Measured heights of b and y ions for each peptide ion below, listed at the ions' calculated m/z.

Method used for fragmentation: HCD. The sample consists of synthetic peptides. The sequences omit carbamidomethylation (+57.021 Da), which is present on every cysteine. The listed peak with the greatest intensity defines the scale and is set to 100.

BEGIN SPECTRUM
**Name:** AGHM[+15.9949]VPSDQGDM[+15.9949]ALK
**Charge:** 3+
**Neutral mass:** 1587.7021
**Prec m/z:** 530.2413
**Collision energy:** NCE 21
#Mass	RelativeIntensity (%)	label
147.113	13.89	y1
256.618	2.78	b5²⁺
260.197	2.78	y2
305.144	16.66	b6²⁺
325.663	5.55	y6²⁺
331.234	2.78	y3
348.660	19.45	b7²⁺
389.692	25.00	y7²⁺
406.174	50.00	b8²⁺
413.160	5.55	b4
447.205	22.22	y8²⁺
470.203	69.43	b9²⁺
478.269	5.55	y4
498.714	11.11	b10²⁺
512.229	66.65	b5
539.248	63.87	y10²⁺
593.296	13.89	y5
629.745	2.78	b12²⁺
650.318	100.00	y6
665.264	11.11	b13²⁺
696.313	16.66	b7
721.806	13.89	b14²⁺
778.376	25.00	y7
811.340	19.45	b8
893.403	13.89	y8
980.435	8.33	y9
END SPECTRUM

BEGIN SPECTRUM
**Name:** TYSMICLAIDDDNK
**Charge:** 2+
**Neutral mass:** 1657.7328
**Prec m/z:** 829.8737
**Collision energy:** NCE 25
#Mass	RelativeIntensity (%)	label
147.113	4.00	y1
261.156	5.00	y2
265.118	27.00	b2
352.150	29.00	b3
483.191	18.99	b4
491.210	11.00	y4
596.275	14.00	b5
606.237	33.01	y5
654.302	3.00	y11²⁺
719.321	34.01	y6
790.358	50.98	y7
903.442	35.01	y8
940.427	5.00	b8
1063.472	100.00	y9
1176.557	48.00	y10
1307.597	18.01	y11
1394.629	60.01	y12
END SPECTRUM

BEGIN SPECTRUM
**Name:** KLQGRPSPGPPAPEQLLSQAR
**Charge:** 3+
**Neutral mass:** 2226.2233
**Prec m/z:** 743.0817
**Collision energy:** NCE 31
#Mass	RelativeIntensity (%)	label
175.119	11.00	y1
242.186	8.00	b2
246.156	4.00	y2
370.245	4.00	b3
374.215	4.00	y3
384.230	4.00	b7²⁺
408.240	2.00	y7²⁺
427.266	1.00	b4
432.756	4.00	b8²⁺
509.793	40.99	b10²⁺
521.288	40.99	y9²⁺
558.320	22.00	b11²⁺
574.331	30.00	y5
583.367	8.00	b5
593.838	54.98	b12²⁺
605.333	3.00	y11²⁺
642.365	2.00	b13²⁺
653.859	43.99	y12²⁺
687.415	24.00	y6
706.886	9.00	b14²⁺
730.896	10.00	y14²⁺
767.452	10.00	b7
770.915	7.00	b15²⁺
815.473	33.01	y7
822.939	2.00	y16²⁺
827.457	7.00	b16²⁺
883.999	2.00	b17²⁺
921.526	38.99	b9
929.500	26.00	y18²⁺
944.516	16.00	y8
993.529	64.99	y19²⁺
1018.579	2.00	b10
1041.569	100.00	y9
1050.071	56.98	y20²⁺
1112.606	18.01	y10
1186.669	31.01	b12
1209.659	45.00	y11
1306.711	2.00	y12
1363.733	2.00	y13
END SPECTRUM

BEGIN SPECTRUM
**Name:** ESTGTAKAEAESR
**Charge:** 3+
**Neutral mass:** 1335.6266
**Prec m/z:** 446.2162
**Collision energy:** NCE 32
#Mass	RelativeIntensity (%)	label
175.119	9.00	y1
217.082	7.00	b2
231.619	3.00	y4²⁺
262.151	56.01	y2
331.659	1.00	y6²⁺
391.194	47.00	y3
395.706	39.99	y7²⁺
431.225	39.99	y8²⁺
462.231	60.01	y4
481.749	43.99	y9²⁺
510.259	100.00	y10²⁺
560.783	40.99	y11²⁺
591.273	39.99	y5
604.299	17.00	y12²⁺
662.310	77.98	y6
790.405	16.00	y7
861.442	6.00	y8
END SPECTRUM

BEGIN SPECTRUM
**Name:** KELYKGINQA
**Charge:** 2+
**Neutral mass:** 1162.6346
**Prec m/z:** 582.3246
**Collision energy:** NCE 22
#Mass	RelativeIntensity (%)	label
218.114	26.00	y2
258.145	17.00	b2
332.156	17.00	y3
371.229	13.00	b3
473.771	10.00	b8²⁺
502.262	18.99	y5
534.292	17.00	b4
537.801	58.98	b9²⁺
630.357	23.00	y6
662.387	18.01	b5
793.420	28.00	y7
832.493	25.00	b7
906.504	64.99	y8
946.536	10.00	b8
1035.547	100.00	y9
END SPECTRUM

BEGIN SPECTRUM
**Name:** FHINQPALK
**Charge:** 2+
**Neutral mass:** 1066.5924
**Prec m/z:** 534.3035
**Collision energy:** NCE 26
#Mass	RelativeIntensity (%)	label
147.113	12.00	y1
260.197	8.00	y2
285.135	100.00	b2
331.234	1.00	y3
369.190	5.00	b6²⁺
398.219	26.00	b3
404.709	5.00	b7²⁺
428.287	20.00	y4
460.769	83.98	y8²⁺
512.262	4.00	b4
556.345	4.00	y5
640.320	12.00	b5
670.388	37.99	y6
783.472	99.02	y7
808.410	9.00	b7
920.531	2.00	y8
921.494	9.00	b8
END SPECTRUM